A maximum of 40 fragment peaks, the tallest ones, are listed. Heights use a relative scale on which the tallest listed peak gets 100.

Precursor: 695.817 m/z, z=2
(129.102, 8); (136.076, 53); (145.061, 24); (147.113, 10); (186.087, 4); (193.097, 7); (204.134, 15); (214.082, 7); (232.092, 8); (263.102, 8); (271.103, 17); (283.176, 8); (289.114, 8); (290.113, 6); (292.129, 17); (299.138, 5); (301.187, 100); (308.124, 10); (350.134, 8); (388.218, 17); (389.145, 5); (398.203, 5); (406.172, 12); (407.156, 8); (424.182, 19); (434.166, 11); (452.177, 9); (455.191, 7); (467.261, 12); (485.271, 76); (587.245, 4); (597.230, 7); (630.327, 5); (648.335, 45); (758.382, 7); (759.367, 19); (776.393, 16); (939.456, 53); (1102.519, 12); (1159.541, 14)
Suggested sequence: SGSGYYQYPSPGK
Est. probability: 99%
Modified residues: none
Formula: C63H87N15O21
Intensity explained: 90%
Cleavages seen: 11 of 12
Ions assigned:
(129.102, 8) (y1-H2O); (136.076, 53) (imm Y); (145.061, 24) (b2); (147.113, 10) (y1); (186.087, 4) (n/a); (193.097, 7) (n/a); (204.134, 15) (y2); (214.082, 7) (b3-H2O); (232.092, 8) (b3); (263.102, 8) (n/a); (271.103, 17) (b4-H2O); (283.176, 8) (y3-H2O); (289.114, 8) (b4); (290.113, 6) (int SGY-H2O); (292.129, 17) (int YQ); (299.138, 5) (n/a); (301.187, 100) (y3); (308.124, 10) (int SGY); (350.134, 8) (n/a); (388.218, 17) (y4); (389.145, 5) (n/a); (398.203, 5) (n/a); (406.172, 12) (n/a); (407.156, 8) (n/a); (424.182, 19) (a5); (434.166, 11) (b5-H2O); (452.177, 9) (b5); (455.191, 7) (int YYQ); (467.261, 12) (y5-H2O); (485.271, 76) (y5); (587.245, 4) (n/a); (597.230, 7) (b6-H2O); (630.327, 5) (y6-H2O); (648.335, 45) (y6); (758.382, 7) (y7-H2O); (759.367, 19) (y7-NH3); (776.393, 16) (y7); (939.456, 53) (y8); (1102.519, 12) (y9); (1159.541, 14) (y10)

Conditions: Experimental condition: organism: Metallosphaera javensis and Candidatus Micrarchaeota ARM-1; material: whole cells; treatment: co-culture with symbiont ARM-1. The digestion used trypsin. Note that the data were acquired on Orbitrap Exploris 480 with HCD fragmentation.